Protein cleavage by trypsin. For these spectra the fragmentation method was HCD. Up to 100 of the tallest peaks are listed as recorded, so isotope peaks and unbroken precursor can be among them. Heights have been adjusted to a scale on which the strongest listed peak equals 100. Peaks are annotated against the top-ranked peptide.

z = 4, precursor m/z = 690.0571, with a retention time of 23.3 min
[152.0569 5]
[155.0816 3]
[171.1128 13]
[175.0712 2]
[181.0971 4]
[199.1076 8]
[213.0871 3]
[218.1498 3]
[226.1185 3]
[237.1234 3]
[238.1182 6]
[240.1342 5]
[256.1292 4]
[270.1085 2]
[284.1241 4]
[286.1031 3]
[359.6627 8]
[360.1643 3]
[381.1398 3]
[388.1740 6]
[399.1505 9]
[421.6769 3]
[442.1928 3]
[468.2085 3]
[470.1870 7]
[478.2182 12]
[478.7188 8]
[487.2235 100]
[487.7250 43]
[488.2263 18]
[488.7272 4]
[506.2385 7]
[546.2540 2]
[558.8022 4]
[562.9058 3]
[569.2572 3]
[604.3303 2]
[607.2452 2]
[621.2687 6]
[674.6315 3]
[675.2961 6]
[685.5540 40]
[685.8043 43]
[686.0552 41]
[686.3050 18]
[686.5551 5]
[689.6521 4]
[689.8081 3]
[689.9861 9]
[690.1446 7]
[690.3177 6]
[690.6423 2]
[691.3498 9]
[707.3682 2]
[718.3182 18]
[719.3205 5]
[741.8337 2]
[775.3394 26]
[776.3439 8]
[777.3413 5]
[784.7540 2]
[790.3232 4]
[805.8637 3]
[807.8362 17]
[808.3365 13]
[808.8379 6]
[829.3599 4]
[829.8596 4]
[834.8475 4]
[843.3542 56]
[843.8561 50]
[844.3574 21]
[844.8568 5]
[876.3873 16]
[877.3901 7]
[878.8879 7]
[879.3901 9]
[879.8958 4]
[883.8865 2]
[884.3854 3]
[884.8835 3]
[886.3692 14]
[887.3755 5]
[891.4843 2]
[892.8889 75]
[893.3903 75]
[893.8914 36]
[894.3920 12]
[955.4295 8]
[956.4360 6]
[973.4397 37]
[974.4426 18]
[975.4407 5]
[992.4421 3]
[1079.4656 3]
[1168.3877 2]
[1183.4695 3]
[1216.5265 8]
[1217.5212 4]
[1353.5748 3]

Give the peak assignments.
487.2235 y9(2+), 893.3903 b17(2+) M+1, 892.8889 b17(2+), 843.3542 b16(2+), 843.8561 b16(2+) M+1, 685.8043 b13(2+), 487.7250 y9(2+) M+1, 685.5540 p-18(4+), 973.4397 y9, 893.8914 b17(2+) M+2, 775.3394 y7, 844.3574 b16(2+) M+2, 488.2263 y4-18, 974.4426 y9 M+1, 718.3182 y6, 686.3050 b13(2+) M+1, 807.8362 b15(2+), 876.3873 y8, 808.3365 b15(2+) M+1, 171.1128 internal AV, 478.2182 y9-18(2+), 894.3920 b17(2+) M+3, 399.1505 internal PGED, 1216.5265 b11, 359.6627 y6(2+), 199.1076 internal PT, 478.7188 y9-18(2+) M+1, 776.3439 y7 M+1, 955.4295 y9-18, 877.3901 y8 M+1, 470.1870 internal PGEDA, 506.2385 y4, 808.8379 b15(2+) M+2, 956.4360 y9-18 M+1, 621.2687 y5, 238.1182 internal PTG-18, 675.2961 b6, 388.1740 y7(2+), 975.4407 y9 M+2, 719.3205 y6 M+1, 777.3413 y7 M+2, 844.8568 b16(2+) M+3, 284.1241 internal PGE, 1217.5212 b11 M+1, 256.1292 internal PTG, 790.3232 b7, 834.8475 b16-17(2+), 181.0971 internal PT-18, 884.3854 b17-18(2+) M+1, 155.0816 internal PG, 884.8835 b17-18(2+) M+2, 1079.4656 b10, 286.1031 b3-18, 218.1498 y2, 1353.5748 b13-17, 213.0871 internal PD, 468.2085 internal PTGPD, 360.1643 y6(2+) M+1, 569.2572 internal PGEDAV, 270.1085 internal GPD, 883.8865 b17-18(2+), 546.2540 b5, 175.0712 b2

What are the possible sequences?
SSEKNEDFAAHPGEDAVPTGPDC(cam)QAK
P(correct): 99%
Not ruled out: none in contention

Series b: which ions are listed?
b2, b5, b6, b7, b10, b11, b13, b15, b16 and b17.

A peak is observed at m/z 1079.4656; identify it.
The peak at m/z 1079.4656 is b10: the first 10 residues (SSEKNEDFAA), charge 1+.

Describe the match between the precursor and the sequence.
theoretical_mz=690.0569; error=+0.3 ppm.

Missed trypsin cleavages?
Yes; the enzyme missed 1, after K4.